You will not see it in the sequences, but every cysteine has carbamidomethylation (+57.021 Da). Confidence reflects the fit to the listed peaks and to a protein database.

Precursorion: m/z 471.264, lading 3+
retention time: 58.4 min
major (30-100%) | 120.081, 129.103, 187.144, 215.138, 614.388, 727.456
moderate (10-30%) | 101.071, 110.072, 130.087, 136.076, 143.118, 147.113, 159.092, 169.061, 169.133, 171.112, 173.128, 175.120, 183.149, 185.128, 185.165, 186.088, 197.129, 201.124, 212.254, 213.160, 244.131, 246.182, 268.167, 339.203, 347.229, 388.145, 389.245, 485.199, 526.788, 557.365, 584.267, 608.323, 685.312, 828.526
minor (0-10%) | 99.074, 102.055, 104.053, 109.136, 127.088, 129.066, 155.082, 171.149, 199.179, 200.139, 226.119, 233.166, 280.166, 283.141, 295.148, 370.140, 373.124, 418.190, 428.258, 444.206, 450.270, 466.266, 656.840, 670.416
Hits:
1) GQSDPVTIGPLTVK: secure, 99%
PTMs: none
Theoretical neutral mass: 1410.7718 Da
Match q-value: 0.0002
Protein: Titin (Ttn, A2ASS6)
Residues: 29331-29344
Measured neutral mass: 1410.770 Da
Stretches of unproven order: G1-Q2, S3-D4, P10-L11
Ion assignments: 147.113 [y1] | 246.182 [y2] | 347.229 [y3] | 557.365 [y5] | 614.388 [y6] | 828.526 [y8] | 186.088 [b2] | 388.145 [b4] | 485.199 [b5] | 584.267 [b6] | 685.312 [b7] | 129.103 [y1-H2O] | 130.087 [y1-NH3] | 169.061 [b2-NH3] | 370.140 [b4-H2O] | 268.167 [IGP internal] | 101.071 [imm(Q)]

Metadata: Sample organism: Mus musculus. The study examines brain proteome changes in a creatine transporter (Slc6a8) knockout mouse model of creatine transporter deficiency and the effect of intranasal dodecyl creatine ester treatment. Label-free proteomics was done on cortex, hippocampus, cerebellum, brain stem and muscle from wild-type, vehicle-treated knockout and treated knockout mice (8 per group). This run set holds vehicle-treated knockout and wild-type mice. Digestion protease: trypsin. Instrument: Q Exactive HF; fragmentation: HCD.